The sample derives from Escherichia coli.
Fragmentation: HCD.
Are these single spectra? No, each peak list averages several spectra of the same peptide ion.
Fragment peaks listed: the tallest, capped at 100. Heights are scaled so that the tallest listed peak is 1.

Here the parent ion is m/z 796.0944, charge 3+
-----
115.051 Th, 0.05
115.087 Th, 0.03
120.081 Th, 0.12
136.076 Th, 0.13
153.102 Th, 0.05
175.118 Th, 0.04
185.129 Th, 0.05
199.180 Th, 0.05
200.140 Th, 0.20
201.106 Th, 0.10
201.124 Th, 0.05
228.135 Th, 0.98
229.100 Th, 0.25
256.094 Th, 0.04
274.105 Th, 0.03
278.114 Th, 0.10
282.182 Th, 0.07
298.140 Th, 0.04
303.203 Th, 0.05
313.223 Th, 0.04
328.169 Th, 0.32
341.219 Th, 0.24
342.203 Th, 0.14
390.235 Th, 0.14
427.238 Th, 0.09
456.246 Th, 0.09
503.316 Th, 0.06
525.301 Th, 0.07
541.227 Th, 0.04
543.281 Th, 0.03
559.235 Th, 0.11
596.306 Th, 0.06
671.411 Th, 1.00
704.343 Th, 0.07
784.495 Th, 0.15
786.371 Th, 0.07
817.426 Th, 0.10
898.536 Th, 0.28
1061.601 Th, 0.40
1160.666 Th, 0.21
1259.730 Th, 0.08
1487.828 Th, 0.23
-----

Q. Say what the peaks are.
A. 115.051 = b1 | 136.076 = imm Y | 185.129 = AL internal | 200.140 = a2 | 201.106 = PM-CO internal | 201.124 = LS internal | 228.135 = b2 | 229.100 = PM internal | 256.094 = DSA-H2O internal | 274.105 = DSA internal | 278.114 = YN internal | 282.182 = IPA internal | 303.203 = y3 | 313.223 = a3 | 328.169 = PMV internal | 341.219 = b3 | 342.203 = IID internal | 390.235 = y4 | 427.238 = PMVV internal | 456.246 = b4 | 503.316 = y5 | 525.301 = PALSGV internal | 543.281 = b5 | 596.306 = b6-H2O | 671.411 = y7 | 704.343 = PMVVYN internal | 784.495 = y8 | 786.371 = b8 | 898.536 = y9 | 1061.601 = y10 | 1160.666 = y11 | 1259.730 = y12 | 1487.828 = y14

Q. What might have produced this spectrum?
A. (carb)-AIIDSADGLPMVVYNIPALSGVK
Est. probability: 0.99

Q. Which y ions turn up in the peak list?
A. y3, y4, y5, y7, y8, y9, y10, y11, y12 and y14.

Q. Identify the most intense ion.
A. The ion at m/z 671.411 is y7, corresponding to the last 7 residues (PALSGVK), charge 1+.

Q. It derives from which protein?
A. N-acetylneuraminate lyase (nanA, P0A6L4), residues 124 to 146.